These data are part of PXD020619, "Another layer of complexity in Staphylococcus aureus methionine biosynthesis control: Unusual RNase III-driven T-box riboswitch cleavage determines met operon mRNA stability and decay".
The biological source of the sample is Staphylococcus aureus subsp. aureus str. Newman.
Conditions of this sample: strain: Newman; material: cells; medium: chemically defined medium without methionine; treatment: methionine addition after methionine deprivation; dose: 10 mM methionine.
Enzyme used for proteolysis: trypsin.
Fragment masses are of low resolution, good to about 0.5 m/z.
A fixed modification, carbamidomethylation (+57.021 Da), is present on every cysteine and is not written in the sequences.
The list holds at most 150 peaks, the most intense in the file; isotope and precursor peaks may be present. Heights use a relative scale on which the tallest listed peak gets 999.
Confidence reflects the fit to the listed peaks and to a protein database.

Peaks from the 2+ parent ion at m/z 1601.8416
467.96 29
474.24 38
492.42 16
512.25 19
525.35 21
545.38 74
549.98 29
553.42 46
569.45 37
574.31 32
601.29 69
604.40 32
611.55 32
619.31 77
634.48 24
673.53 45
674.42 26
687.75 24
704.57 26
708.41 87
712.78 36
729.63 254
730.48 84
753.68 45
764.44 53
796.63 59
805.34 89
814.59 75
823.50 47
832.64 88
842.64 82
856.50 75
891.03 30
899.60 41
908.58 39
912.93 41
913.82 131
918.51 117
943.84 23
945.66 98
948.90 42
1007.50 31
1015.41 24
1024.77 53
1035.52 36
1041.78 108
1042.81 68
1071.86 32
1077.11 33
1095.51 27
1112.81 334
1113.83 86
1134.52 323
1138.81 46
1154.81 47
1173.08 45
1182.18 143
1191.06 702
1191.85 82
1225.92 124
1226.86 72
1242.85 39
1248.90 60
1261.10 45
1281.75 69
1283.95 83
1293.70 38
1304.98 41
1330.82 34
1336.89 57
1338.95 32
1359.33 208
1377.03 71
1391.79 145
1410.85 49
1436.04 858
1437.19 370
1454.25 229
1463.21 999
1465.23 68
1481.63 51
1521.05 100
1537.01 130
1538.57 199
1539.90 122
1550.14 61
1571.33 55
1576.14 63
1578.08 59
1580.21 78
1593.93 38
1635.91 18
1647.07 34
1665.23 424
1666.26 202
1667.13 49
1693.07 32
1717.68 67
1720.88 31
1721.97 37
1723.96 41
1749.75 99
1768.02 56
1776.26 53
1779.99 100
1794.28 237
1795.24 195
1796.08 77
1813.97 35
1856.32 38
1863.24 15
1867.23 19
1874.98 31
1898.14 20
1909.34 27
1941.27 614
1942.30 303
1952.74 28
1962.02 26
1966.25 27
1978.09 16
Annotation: 729.63 is y7, 842.64 is y8, 913.82 is y9, 1041.78 is y10, 1112.81 is y11, 1225.92 is y12, 1338.95 is y13, 1436.04 is y14, 1537.01 is y15, 1665.23 is y17, 1794.28 is y18, 1941.27 is y19, 1134.52 is y22 2+, 1191.06 is y23 2+, 1283.95 is y25 2+, 1463.21 is y28 2+, 708.41 is b6, 823.50 is b7, 1768.02 is b16, 1978.09 is b18, 1024.77 is y10-NH3, 1576.14 is y16-H2O, 1647.07 is y17-H2O, 1776.26 is y18-H2O, 805.34 is b7-H2O, 918.51 is b8-H2O, 1391.79 is b12-H2O, 908.58 is a8, 730.48 is y7 isotope, 1042.81 is y10 isotope, 1113.83 is y11 isotope, 1226.86 is y12 isotope, 1437.19 is y14 isotope, 1666.26 is y17 isotope, 1795.24 is y18 isotope, 1942.30 is y19 isotope
ID: YDATWADLPTKFEAGTPLIAQAIGLAEAIR (almost certain)
Calculated mass: 3201.6710 Da
Species: Staphylococcus aureus
Residues whose order the peaks leave open: Y1-D2, A3-W5, P9-K11, A14-G15, G24-R30